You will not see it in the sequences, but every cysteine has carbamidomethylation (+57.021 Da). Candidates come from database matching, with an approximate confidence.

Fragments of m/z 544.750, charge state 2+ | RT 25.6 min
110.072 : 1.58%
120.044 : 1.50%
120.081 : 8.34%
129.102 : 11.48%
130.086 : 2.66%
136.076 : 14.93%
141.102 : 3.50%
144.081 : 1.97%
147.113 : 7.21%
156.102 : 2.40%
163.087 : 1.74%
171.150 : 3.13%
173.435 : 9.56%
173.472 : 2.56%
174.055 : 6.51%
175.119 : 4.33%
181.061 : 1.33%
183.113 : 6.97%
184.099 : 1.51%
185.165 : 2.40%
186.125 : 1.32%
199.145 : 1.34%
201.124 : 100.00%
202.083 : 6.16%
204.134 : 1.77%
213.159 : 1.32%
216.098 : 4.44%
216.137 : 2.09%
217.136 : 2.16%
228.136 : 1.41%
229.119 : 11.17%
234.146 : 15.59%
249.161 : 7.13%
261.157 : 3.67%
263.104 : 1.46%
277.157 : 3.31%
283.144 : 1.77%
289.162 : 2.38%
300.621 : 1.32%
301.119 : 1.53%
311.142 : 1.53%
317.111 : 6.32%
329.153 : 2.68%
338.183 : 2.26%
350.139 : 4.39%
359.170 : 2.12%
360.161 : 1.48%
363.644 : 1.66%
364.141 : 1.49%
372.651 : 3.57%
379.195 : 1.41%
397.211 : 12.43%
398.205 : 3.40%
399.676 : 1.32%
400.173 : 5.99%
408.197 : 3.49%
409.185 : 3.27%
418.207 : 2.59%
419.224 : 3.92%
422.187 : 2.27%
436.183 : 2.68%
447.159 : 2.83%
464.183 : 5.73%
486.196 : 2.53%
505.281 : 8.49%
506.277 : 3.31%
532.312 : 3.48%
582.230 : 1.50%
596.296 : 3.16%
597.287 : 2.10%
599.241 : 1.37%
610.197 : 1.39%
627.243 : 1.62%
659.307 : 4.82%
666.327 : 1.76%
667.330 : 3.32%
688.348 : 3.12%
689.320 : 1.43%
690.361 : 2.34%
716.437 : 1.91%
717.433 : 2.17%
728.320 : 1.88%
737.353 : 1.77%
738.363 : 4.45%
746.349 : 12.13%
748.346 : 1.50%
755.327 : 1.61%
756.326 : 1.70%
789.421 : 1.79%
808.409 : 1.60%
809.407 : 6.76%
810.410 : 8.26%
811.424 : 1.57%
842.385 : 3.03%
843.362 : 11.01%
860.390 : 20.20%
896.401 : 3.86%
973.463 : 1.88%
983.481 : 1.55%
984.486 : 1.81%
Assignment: DLNSDFYSK, 99%
Elemental formula: C48H69N11O18
Calculated monoisotopic mass: 1087.4822 Da
Intensity explained: 56%
Organism: Fusobacterium nucleatum
Stretches of unproven order: D5-F6
Peak annotations: 147.113 is y1, 234.146 is y2, 397.211 is y3, 659.307 is y5, 746.349 is y6, 860.390 is y7, 973.463 is y8, 229.119 is b2, 129.102 is y1-H2O, 130.086 is y1-NH3, 216.137 is y2-H2O, 379.195 is y3-H2O, 728.320 is y6-H2O, 842.385 is y7-H2O, 843.362 is y7-NH3, 422.187 is y7-NH3^2, 201.124 is a2, 202.083 is internal NS, 228.136 is internal LN, 263.104 is internal DF, 283.144 is internal FY-CO, 311.142 is internal FY, 317.111 is internal NSD, 350.139 is internal SDF, 464.183 is internal NSDF, 120.081 is F immonium, 136.076 is Y immonium

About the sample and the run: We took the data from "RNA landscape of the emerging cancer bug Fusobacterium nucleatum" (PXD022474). This one is from Fusobacterium nucleatum subsp. nucleatum ATCC 23726. Sample conditions: strain: ATCC 23726. Peptides were produced with trypsin as the protease. Setup: Orbitrap Fusion, HCD.